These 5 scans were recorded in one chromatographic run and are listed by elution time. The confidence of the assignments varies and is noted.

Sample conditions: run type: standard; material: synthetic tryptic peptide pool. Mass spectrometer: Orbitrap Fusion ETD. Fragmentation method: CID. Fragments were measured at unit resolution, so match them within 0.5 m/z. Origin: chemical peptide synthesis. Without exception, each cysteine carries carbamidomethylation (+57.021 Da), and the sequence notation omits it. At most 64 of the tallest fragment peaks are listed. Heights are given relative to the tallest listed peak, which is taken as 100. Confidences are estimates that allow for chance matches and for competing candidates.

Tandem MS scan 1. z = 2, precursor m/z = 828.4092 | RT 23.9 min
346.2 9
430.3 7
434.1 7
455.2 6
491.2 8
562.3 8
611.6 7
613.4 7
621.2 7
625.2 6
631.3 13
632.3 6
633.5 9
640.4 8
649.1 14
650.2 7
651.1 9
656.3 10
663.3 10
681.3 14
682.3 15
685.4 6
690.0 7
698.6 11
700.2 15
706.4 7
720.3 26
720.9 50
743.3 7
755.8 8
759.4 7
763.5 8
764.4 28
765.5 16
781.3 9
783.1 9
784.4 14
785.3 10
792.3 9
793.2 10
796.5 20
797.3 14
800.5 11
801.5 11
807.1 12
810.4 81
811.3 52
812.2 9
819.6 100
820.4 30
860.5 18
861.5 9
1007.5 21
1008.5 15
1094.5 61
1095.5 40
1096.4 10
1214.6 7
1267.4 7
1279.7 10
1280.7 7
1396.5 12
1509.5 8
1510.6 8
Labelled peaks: 819.6 = precursor-H2O++ | 1094.5 = y10 | 1095.5 = y10 isotope | 720.3 = y13++ | 1007.5 = y9 | 860.5 = y8 | 1008.5 = y9 isotope | 649.1 = b6 | 631.3 = y6 | 1396.5 = b13 | 1279.7 = y12 | 861.5 = y8 isotope | 1510.6 = b14 isotope | 1509.5 = b14 | 640.4 = y12++ | 562.3 = b5 | 621.2 = a6 | 1280.7 = y12 isotope | 759.4 = y7 | 434.1 = b4 | 650.2 = b6 isotope | 613.4 = y6-H2O | 430.3 = y4
Potential peptides:
1. SECGKSFTQNSGLIK - 0.99
Chemical formula: C69H114N20O25S
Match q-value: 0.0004
Measured neutral mass: 1654.804 Da
Cleavage: one end was not made by the enzyme
Residues whose order the peaks leave open: S1-E2, N10-S11, G12-L13

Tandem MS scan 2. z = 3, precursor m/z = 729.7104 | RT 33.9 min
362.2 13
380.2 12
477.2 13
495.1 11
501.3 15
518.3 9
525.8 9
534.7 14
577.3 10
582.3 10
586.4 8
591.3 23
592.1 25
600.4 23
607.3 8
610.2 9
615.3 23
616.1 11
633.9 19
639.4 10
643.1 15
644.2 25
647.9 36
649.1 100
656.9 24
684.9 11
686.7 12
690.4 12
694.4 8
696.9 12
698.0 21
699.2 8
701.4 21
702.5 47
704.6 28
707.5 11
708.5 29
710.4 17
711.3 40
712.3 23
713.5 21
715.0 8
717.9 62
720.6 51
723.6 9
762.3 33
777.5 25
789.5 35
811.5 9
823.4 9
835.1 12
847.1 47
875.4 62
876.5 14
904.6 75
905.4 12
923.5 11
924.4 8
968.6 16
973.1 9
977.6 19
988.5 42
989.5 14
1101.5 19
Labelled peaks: 649.1 = y17+++ or b6-H2O | 904.6 = y16++ | 875.4 = y8 | 847.1 = y15++ | 988.5 = y9 | 647.9 = b11-H2O++ | 789.5 = y14++ | 762.3 = y7 | 656.9 = b11++ | 600.4 = b10++ | 615.3 = y6 | 1101.5 = y10 | 977.6 = b17++ | 501.3 = y5 | 989.5 = y9 isotope | 876.5 = y8 isotope | 362.2 = b3-H2O | 477.2 = b4-H2O | 380.2 = b3 | 696.9 = y12++ | 923.5 = b8 | 495.1 = b4 or y9++ | 616.1 = y6 isotope | 973.1 = y17++ | 610.2 = b5 | 924.4 = b8 isotope
Potential peptides:
1. ELHDN(deam)GQKYLIIM(ox)NPGISK - 0.95
Chemical formula: C96H155N25O31S
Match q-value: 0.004
Measured neutral mass: 2186.109 Da
Residues whose order the peaks leave open: E1-L2, G6-Q7, P15-I17, S18-K19

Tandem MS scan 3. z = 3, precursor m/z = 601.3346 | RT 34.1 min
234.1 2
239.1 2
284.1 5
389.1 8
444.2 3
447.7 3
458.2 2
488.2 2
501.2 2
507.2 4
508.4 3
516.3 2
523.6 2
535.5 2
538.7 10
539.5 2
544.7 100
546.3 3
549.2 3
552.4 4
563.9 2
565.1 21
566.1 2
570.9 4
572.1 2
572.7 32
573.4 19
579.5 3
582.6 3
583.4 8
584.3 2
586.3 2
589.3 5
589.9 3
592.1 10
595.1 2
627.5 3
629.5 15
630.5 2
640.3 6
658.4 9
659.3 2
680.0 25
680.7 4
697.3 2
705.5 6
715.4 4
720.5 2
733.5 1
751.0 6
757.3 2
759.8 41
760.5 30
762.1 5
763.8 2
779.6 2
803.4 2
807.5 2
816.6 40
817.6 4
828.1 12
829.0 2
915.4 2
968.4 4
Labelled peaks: 544.7 = y10++ or y15+++ | 759.8 = y14++ | 816.6 = y15++ | 572.7 = y11++ | 680.0 = y13++ | 629.5 = y12++ | 538.7 = y15-H2O+++ | 658.4 = b6 | 640.3 = b6-H2O | 284.1 = b3 | 589.3 = y5 | 715.4 = b7 | 444.2 = b4 | 697.3 = b7-H2O | 659.3 = b6 isotope
Potential peptides:
1. GIICTIGPASRSVETLK - 0.99
Chemical formula: C77H136N22O25S
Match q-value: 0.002
Measured neutral mass: 1800.982 Da
Cleavage: one end was not made by the enzyme
Residues whose order the peaks leave open: G1-I2, P8-S12, V13-K17

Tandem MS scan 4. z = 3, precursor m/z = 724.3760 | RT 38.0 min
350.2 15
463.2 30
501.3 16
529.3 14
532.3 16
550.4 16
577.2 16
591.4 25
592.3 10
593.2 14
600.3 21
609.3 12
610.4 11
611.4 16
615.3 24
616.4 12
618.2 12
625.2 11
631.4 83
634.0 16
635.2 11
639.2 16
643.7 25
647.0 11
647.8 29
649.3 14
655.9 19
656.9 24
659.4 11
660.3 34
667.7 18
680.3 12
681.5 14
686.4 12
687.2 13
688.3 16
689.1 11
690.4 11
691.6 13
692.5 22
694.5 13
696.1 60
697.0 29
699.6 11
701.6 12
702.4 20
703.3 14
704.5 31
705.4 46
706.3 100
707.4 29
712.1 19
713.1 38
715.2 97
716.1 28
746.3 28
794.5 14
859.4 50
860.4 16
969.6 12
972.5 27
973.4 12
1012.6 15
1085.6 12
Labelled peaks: 859.4 = y8 | 713.1 = b12++ | 704.5 = b12-H2O++ | 746.3 = y7 | 972.5 = y9 | 656.9 = b11++ | 615.3 = y6 | 600.3 = b10++ | 860.4 = y8 isotope | 501.3 = y5 | 616.4 = y6 isotope | 1085.6 = y10 | 973.4 = y9 isotope | 969.6 = b17++
Potential peptides:
1. ELHDN(deam)GQKYLIIMNPGISK - 0.75
2. ELHDNGQ(deam)KYLIIMNPGISK - 0.05
3. none of these - 0.20
Measured neutral mass: 2170.106 Da

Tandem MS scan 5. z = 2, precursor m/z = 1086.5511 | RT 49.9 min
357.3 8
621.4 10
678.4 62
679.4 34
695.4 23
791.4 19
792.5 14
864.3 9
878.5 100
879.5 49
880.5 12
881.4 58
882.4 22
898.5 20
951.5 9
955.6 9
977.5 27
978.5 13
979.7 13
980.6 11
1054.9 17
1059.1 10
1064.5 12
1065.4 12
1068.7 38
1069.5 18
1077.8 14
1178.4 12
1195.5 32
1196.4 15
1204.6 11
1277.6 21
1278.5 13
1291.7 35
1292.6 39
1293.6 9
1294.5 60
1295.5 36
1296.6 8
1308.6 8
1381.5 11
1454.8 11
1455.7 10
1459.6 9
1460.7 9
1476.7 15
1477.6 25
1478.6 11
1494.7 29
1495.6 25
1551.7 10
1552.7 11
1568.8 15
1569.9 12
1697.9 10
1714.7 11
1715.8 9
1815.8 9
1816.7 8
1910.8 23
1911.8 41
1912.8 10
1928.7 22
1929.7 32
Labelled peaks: 878.5 = y8 | 678.4 = y6 | 1294.5 = b11 | 881.4 = b7 | 879.5 = y8 isotope | 1295.5 = b11 isotope | 1291.7 = y12 | 679.4 = y6 isotope | 1195.5 = b10 | 1929.7 = b17 isotope | 1494.7 = b13 | 977.5 = y9 | 1477.6 = b13-NH3 | 1495.6 = b13 isotope | 1928.7 = b17 | 882.4 = b7 isotope | 1277.6 = b11-NH3 | 791.4 = y7 | 1568.8 = y14 | 1196.4 = b10 isotope | 1476.7 = b13-H2O | 1077.8 = precursor-H2O++ | 979.7 = y17++ | 978.5 = y9 isotope | 1278.5 = b11-NH3 isotope | 1569.9 = y14 isotope | 1178.4 = b10-NH3 | 1478.6 = b13-NH3 isotope | 1204.6 = y11 | 1552.7 = b14 isotope | 1714.7 = b15 | 1381.5 = b12 | 1454.8 = y13 | 1455.7 = y13 isotope | 1697.9 = y15 | 621.4 = y5 | 1551.7 = b14 | 1715.8 = b15 isotope | 1815.8 = b16 | 864.3 = b7-NH3 | 1816.7 = b16 isotope | 357.3 = y3
Potential peptides:
1. DVM(ox)LENYSNLVSLGYTIPK - 0.99
Chemical formula: C97H154N22O32S
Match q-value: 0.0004
Measured neutral mass: 2171.088 Da
Residues whose order the peaks leave open: D1-V2, M3-L4, N9-L10, P18-K19